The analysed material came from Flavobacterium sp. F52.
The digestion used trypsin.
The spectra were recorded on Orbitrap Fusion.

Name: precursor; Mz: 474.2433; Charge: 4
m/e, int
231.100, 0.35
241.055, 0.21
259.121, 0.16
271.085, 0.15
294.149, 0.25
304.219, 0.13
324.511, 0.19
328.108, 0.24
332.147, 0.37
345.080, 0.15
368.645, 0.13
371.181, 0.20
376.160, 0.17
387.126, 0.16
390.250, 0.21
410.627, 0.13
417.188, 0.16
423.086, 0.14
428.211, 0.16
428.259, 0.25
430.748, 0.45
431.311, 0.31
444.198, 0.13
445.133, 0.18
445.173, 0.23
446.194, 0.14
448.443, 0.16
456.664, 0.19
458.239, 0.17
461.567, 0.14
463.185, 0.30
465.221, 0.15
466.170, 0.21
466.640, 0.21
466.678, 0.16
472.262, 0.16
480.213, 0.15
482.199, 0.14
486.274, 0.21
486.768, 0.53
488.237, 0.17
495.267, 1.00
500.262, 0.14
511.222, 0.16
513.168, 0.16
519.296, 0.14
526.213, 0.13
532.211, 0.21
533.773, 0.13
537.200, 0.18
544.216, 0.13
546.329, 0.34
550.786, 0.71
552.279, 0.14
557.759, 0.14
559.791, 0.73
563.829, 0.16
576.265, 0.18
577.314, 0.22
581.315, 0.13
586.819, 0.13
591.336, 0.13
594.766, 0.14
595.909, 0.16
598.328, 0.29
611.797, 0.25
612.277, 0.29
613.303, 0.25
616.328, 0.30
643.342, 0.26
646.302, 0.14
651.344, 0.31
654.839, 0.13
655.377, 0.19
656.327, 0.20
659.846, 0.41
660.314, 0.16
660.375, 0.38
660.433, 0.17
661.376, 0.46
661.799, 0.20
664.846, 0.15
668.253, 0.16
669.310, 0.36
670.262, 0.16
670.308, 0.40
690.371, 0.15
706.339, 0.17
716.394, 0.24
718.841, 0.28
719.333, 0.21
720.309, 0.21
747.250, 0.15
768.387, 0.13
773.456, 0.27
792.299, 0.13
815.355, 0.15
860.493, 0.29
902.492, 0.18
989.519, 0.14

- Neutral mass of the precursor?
  With 1.00728 as the proton mass, (m/z − 1.00728) × 4 = 1892.944 Da.

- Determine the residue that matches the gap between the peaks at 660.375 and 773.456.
  The separation is 113.081, consistent with leucine or isoleucine (L/I) at residue mass 113.084.

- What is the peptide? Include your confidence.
  TETMISLEESINDKKR, 99%

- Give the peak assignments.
  495.267 [y8^2]; 559.791 [y9^2]; 550.786 [y9-H2O^2]; 486.768 [y8-NH3^2]; 430.748 [y7^2]; 659.846 [y11^2]; 660.375 [y5]; 332.147 [b3]; 231.100 [b2]; 546.329 [y4]; 431.311 [y3]; 651.344 [y11-NH3^2]; 463.185 [b4]; 616.328 [y10^2]; 860.493 [y7]; 773.456 [y6]; 643.342 [y5-NH3]; 716.394 [y12^2]; 445.173 [b4-H2O]; 486.274 [y8-H2O^2]; 576.265 [b5]; 989.519 [y8]

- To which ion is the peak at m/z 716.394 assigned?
  The identity of the m/z 716.394 peak is y12^2: the last 12 residues (ISLEESINDKKR), charge 2+.

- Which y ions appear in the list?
  y3, y4, y5, y6, y7, y8, y9, y10, y11 and y12.

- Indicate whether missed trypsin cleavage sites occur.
  After K14 and K15; 2 in total.

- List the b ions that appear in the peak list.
  b2, b3, b4 and b5.